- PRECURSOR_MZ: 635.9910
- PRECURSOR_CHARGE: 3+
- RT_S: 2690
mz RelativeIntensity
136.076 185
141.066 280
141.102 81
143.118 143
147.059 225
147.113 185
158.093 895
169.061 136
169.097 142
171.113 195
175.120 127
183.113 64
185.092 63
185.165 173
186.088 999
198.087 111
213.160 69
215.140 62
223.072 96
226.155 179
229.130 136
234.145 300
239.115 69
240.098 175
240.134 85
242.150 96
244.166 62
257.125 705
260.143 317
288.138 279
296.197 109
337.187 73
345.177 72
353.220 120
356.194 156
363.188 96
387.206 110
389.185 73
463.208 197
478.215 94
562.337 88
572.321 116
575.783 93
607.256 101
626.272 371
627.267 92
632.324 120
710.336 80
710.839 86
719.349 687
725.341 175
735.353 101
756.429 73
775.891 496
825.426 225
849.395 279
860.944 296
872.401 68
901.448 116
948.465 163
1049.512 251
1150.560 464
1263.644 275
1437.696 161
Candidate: NAAVIC[+71.0371]LTTVNKEDESK - 90%
Formula: C79H136N22O30S | Share of listed intensity explained: 74% | Protein: 60S ribosomal protein L7a (Esi_0043_0040, D8LN40) | Residues whose order the peaks leave open: N1-A2
Peak assignments:
b2	186.088
a2	158.093
b3	257.125
y12^2	719.349
y13^2	775.891
y10	1150.560
internal IC[+71.0371]-28	260.143
y2	234.145
y15^2	860.944
internal IC[+71.0371]	288.138
y7	849.395
y11	1263.644
y9	1049.512
y14^2	825.426
internal AV	171.113
y1	147.113
b3-17	240.098
internal VI-28	185.165
y8	948.465
y12	1437.696
b4	356.194
internal AV-28	143.118
b2-17	169.061
a3	229.130
y11^2	632.324
internal VIC[+71.0371]	387.206
y6	735.353
y5	607.256
y3	363.188
internal AAV	242.150
y4	478.215
y10^2	575.783
y12-17^2	710.839
y12-18^2	710.336
internal C[+71.0371]LT	389.185
y3-18	345.177
internal VI	213.160
b3-18	239.115
internal LT	215.140

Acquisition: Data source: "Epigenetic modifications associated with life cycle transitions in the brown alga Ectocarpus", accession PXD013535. Sample source (organism): Ectocarpus siliculosus. Recorded for this sample: strain: Ec32; material: histones from isolated nuclei; extract: acid-extracted histones, SDS-PAGE gel band, protease digest. Proteolytic enzyme: trypsin. Instrument and fragmentation method: Q Exactive HF-X, HCD.